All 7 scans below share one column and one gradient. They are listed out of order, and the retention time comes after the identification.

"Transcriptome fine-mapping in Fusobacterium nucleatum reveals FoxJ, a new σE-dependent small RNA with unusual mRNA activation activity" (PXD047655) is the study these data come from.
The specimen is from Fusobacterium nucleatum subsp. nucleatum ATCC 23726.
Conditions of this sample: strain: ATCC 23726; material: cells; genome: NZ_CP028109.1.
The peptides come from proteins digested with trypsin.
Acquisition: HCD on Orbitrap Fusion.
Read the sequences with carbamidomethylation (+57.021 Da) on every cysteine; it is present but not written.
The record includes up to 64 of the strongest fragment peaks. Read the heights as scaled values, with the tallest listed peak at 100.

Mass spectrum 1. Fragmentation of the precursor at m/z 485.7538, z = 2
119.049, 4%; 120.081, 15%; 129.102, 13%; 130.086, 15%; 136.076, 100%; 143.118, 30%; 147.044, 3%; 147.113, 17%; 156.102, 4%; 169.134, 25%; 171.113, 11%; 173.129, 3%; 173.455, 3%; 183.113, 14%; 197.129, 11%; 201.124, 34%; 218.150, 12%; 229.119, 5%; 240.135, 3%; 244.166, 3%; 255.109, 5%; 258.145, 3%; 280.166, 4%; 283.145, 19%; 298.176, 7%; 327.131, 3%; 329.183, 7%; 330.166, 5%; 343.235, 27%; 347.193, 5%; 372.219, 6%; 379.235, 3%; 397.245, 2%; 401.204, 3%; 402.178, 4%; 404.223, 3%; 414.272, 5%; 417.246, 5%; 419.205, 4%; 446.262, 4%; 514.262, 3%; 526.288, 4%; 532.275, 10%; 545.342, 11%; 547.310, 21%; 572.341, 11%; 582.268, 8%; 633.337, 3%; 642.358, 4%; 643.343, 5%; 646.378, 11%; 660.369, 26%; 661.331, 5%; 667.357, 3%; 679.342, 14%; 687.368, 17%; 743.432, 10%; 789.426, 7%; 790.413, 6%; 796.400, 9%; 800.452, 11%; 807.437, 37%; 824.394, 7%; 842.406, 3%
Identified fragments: 147.113 -> y1 +K; 545.342 -> y4 +RLE; 660.369 -> y5 +D; 807.437 -> y6 +F; 404.223 -> y6++; 582.268 -> b4; 824.394 -> b6 +LE; 129.102 -> y1-H2O; 130.086 -> y1-NH3; 258.145 -> y2-H2O; 642.358 -> y5-H2O; 643.343 -> y5-NH3; 789.426 -> y6-H2O; 790.413 -> y6-NH3; 283.145 -> a2; 796.400 -> a6; 419.205 -> int. FDR; 514.262 -> int. DRLE; 120.081 -> Imm-F; 136.076 -> Imm-Y
Hits:
1. YFDRLEK (prob. 0.99)
RT: 47.6 min

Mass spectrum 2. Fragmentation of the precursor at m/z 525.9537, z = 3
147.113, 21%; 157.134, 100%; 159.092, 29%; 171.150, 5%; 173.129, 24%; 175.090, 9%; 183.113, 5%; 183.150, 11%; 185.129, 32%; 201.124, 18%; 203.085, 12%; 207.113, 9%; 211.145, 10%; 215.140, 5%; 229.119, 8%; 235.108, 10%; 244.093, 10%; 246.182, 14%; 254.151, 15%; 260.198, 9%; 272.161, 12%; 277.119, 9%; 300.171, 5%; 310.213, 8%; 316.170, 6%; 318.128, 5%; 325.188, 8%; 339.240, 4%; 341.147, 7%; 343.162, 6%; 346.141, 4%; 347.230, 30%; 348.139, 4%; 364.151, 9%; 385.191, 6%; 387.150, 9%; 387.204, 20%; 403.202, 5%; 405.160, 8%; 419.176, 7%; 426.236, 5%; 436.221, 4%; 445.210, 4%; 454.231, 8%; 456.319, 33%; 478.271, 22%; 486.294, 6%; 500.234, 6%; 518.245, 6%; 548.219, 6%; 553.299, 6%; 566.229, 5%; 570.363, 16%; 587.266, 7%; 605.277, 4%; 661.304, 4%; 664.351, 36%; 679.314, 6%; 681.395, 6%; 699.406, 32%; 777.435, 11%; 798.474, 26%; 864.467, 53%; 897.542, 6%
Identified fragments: 147.113 -> y1 +K; 246.182 -> y2 +V; 456.319 -> y4 +PI; 570.363 -> y5 +N; 699.406 -> y6 +E; 798.474 -> y7 +V; 897.542 -> y8 +V; 203.085 -> b2 +MA; 316.170 -> b3 +L; 403.202 -> b4 +S; 679.314 -> b6 +FE; 681.395 -> y6-H2O; 385.191 -> b4-H2O; 661.304 -> b6-H2O; 175.090 -> a2; 254.151 -> int. ALS-H2O; 272.161 -> int. ALS; 310.213 -> int. PIV; 325.188 -> int. NPI; 341.147 -> int. ENP; 343.162 -> int. VEN; 346.141 -> int. SFE-H2O; 364.151 -> int. SFE; 454.231 -> int. ENPI
Hits:
1. MALSFEVVENPIVK (prob. 0.99)
RT: 105.0 min

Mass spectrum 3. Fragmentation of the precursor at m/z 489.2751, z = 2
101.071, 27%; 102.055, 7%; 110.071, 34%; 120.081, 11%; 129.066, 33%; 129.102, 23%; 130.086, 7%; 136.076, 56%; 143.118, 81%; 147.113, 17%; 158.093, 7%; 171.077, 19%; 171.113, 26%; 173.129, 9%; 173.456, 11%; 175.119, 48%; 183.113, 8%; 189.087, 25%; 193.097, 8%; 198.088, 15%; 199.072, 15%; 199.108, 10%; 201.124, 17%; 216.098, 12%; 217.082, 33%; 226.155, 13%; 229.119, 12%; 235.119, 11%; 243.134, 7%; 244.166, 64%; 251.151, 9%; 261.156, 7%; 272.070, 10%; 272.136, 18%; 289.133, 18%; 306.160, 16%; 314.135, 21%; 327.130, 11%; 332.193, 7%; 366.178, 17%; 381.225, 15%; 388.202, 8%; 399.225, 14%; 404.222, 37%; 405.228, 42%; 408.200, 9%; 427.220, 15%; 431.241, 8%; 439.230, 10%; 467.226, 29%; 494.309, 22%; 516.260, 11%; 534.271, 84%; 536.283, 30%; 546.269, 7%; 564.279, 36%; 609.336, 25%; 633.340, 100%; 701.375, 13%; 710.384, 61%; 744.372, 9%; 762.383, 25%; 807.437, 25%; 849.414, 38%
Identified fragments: 147.113 -> y1 +K; 244.166 -> y2 +P; 381.225 -> y3 +H; 494.309 -> y4 +I; 609.336 -> y5 +D; 710.384 -> y6 +T; 807.437 -> y7 +P; 404.222 -> y7++; 171.113 -> b2 +GI; 129.102 -> y1-H2O; 130.086 -> y1-NH3; 226.155 -> y2-H2O; 143.118 -> a2; 314.135 -> int. PTD; 366.178 -> int. DIH; 427.220 -> int. IPTD; 467.226 -> int. TDIH; 564.279 -> int. PTDIH; 110.071 -> Imm-H
Hits:
1. GIPTDIHPK (prob. 0.99)
Another precursor seems to contribute: GASEVEVMR [z=2] - 129.066 -> b2; 175.119 -> y1; 216.098 -> b3; 306.160 -> y2; 405.228 -> y3; 534.271 -> y4; 633.340 -> y5; 762.383 -> y6; 849.414 -> y7
RT: 47.7 min

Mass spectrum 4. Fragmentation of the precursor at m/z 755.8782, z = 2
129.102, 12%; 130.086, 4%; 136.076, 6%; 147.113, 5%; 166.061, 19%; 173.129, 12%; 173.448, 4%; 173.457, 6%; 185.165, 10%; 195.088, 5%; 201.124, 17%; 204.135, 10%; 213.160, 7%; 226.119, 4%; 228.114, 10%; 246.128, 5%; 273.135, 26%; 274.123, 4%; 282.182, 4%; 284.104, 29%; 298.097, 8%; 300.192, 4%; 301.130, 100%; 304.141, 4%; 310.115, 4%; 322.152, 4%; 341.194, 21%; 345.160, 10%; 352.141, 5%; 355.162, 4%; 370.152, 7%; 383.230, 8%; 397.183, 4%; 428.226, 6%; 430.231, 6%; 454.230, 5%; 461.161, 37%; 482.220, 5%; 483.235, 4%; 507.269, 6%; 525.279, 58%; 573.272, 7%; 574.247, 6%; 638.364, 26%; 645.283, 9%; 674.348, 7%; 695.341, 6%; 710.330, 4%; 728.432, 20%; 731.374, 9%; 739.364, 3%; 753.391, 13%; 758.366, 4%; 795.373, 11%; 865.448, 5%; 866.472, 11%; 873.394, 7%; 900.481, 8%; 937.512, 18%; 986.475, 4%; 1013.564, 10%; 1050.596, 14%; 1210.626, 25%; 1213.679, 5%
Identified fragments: 147.113 -> y1 +K; 204.135 -> y2 +G; 341.194 -> y3 +H; 428.226 -> y4 +S; 525.279 -> y5 +P; 638.364 -> y6 +L; 753.391 -> y7 +D; 866.472 -> y8 +I; 937.512 -> y9 +A; 1050.596 -> y10 +L; 1210.626 -> y11 +C; 674.348 -> y12++ +H; 301.130 -> b2 +YH; 461.161 -> b3 +C; 574.247 -> b4 +L; 645.283 -> b5 +A; 758.366 -> b6 +I; 873.394 -> b7 +D; 986.475 -> b8 +L; 129.102 -> y1-H2O; 130.086 -> y1-NH3; 507.269 -> y5-H2O; 273.135 -> a2; 195.088 -> int. HG; 246.128 -> int. CL-CO; 274.123 -> int. CL; 298.097 -> int. HC; 304.141 -> int. PSH-H2O; 322.152 -> int. PSH; 345.160 -> int. CLA; 482.220 -> int. HCLA; 136.076 -> Imm-Y
Hits:
1. YHCLAIDLPSHGK (prob. 0.99)
RT: 63.9 min

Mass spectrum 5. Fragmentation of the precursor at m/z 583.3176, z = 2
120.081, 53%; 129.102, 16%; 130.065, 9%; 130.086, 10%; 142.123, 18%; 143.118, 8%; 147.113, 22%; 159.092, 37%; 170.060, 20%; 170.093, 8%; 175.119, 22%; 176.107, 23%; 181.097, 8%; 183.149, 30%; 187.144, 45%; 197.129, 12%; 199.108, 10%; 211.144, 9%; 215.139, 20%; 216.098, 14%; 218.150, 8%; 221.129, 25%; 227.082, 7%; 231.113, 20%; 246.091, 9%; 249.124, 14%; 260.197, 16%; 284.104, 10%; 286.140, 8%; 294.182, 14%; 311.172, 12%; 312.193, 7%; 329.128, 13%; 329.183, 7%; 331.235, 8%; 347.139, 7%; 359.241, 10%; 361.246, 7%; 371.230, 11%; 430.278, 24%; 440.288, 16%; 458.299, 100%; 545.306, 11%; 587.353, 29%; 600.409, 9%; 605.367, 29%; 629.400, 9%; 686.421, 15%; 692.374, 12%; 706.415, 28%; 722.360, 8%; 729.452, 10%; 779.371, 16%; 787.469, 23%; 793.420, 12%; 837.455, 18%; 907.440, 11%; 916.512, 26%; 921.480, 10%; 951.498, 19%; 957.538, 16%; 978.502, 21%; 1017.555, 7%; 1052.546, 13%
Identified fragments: 147.113 -> y1 +K; 260.197 -> y2 +I; 361.246 -> y3 +T; 458.299 -> y4 +P; 605.367 -> y5 +F; 706.415 -> y6 +T; 837.455 -> y7 +M; 951.498 -> y8 +N; 1052.546 -> y9 +T; 215.139 -> b2 +IT; 329.183 -> b3 +N; 129.102 -> y1-H2O; 130.086 -> y1-NH3; 440.288 -> y4-H2O; 587.353 -> y5-H2O; 294.182 -> y5-H2O++; 197.129 -> b2-H2O; 311.172 -> b3-H2O; 187.144 -> a2; 181.097 -> int. PT-H2O; 199.108 -> int. PT; 216.098 -> int. TN; 221.129 -> int. TF-CO; 231.113 -> int. TF-H2O; 246.091 -> int. NM; 249.124 -> int. TF; 312.193 -> int. PTI; 329.128 -> int. TNM-H2O; 347.139 -> int. TNM; 120.081 -> Imm-F
Hits:
1. ITNMTFPTIK (prob. 0.99)
RT: 81.6 min

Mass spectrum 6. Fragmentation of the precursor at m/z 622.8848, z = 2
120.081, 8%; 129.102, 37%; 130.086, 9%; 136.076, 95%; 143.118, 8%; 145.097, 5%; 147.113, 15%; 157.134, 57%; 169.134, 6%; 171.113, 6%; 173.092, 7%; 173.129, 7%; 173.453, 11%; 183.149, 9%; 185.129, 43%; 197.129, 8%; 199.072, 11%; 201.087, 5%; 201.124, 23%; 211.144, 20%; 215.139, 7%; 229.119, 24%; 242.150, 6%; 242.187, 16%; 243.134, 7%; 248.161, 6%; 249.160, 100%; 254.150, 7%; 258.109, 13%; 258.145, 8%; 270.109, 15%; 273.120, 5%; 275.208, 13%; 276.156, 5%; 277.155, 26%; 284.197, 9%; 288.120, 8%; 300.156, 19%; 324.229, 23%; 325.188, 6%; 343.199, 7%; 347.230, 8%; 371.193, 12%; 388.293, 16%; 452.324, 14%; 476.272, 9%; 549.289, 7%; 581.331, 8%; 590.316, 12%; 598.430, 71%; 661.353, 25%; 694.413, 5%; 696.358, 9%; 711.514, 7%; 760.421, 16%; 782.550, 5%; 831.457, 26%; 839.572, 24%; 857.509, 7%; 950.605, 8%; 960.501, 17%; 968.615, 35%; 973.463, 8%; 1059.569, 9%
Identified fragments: 147.113 -> y1 +K; 275.208 -> y2 +K; 388.293 -> y3 +L; 598.430 -> y5 +PI; 711.514 -> y6 +I; 782.550 -> y7 +A; 839.572 -> y8 +G; 968.615 -> y9 +E; 277.155 -> b2 +YL; 129.102 -> y1-H2O; 130.086 -> y1-NH3; 950.605 -> y9-H2O; 249.160 -> a2; 242.150 -> int. GAI; 258.109 -> int. EGA; 300.156 -> int. LEG; 324.229 -> int. IPI; 371.193 -> int. LEGA; 452.324 -> int. PILK; 136.076 -> Imm-Y
Hits:
1. YLEGAIPILKK (prob. 0.99)
Another precursor seems to contribute: AIVEAVANSLEK [z=2] - 185.129 -> b2; 276.156 -> y2; 284.197 -> b3; 476.272 -> y4; 590.316 -> y5; 661.353 -> y6; 760.421 -> y7; 831.457 -> y8; 960.501 -> y9; 1059.569 -> y10
RT: 78.9 min

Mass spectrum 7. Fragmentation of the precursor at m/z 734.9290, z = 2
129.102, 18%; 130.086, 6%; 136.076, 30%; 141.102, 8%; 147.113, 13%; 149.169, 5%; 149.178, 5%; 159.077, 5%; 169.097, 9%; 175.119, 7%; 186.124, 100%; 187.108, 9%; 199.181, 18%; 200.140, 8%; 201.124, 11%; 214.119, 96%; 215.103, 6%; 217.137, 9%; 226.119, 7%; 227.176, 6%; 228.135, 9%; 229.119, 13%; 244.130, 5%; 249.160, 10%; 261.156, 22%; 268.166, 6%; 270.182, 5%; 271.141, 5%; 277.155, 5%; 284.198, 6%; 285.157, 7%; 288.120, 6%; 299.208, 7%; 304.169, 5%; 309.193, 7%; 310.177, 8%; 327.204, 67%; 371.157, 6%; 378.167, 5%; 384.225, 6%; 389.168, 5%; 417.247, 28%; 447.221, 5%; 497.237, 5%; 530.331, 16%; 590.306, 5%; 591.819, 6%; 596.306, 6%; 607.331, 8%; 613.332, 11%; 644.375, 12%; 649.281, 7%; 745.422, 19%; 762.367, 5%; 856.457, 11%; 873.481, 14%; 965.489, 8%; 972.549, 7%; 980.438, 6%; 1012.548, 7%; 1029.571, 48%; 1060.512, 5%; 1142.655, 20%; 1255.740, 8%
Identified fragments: 147.113 -> y1 +K; 261.156 -> y2 +N; 417.247 -> y4 +GV; 530.331 -> y5 +L; 644.375 -> y6 +N; 745.422 -> y7 +T; 873.481 -> y8 +Q; 972.549 -> y9 +V; 1029.571 -> y10 +G; 1142.655 -> y11 +I; 1255.740 -> y12 +L; 214.119 -> b2 +NV; 327.204 -> b3 +L; 129.102 -> y1-H2O; 130.086 -> y1-NH3; 244.130 -> y2-NH3; 856.457 -> y8-NH3; 1012.548 -> y10-NH3; 309.193 -> b3-H2O; 310.177 -> b3-NH3; 186.124 -> a2; 299.208 -> a3; 199.181 -> int. LI-CO; 200.140 -> int. VQ-CO; 227.176 -> int. LI; 228.135 -> int. VQ; 270.182 -> int. IGV; 271.141 -> int. GVN; 284.198 -> int. LIG; 285.157 -> int. GVQ; 384.225 -> int. NLGV
Hits:
1. NVLIGVQTNLGVNK (prob. 0.99)
RT: 80.6 min